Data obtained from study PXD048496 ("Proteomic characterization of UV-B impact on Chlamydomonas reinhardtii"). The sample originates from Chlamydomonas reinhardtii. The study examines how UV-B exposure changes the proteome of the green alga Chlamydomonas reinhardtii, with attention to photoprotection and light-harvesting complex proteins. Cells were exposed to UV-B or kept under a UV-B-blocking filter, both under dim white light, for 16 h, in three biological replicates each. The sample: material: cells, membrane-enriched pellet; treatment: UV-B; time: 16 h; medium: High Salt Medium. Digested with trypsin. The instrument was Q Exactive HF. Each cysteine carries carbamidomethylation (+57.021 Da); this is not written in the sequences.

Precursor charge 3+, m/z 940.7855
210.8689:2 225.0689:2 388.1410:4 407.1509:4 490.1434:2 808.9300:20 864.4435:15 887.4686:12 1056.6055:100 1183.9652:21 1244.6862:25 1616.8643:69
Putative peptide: SGNEQQTTTEQPSTSSTPSVEKDILR
Assignment confidence: 60%
Competing matches: -
Precursor neutral mass: 2819.335 Da
Assigned peaks: y9 1056.6055, y15 1616.8643, y11 1244.6862, y15++ 808.9300, y16-NH3++ 864.4435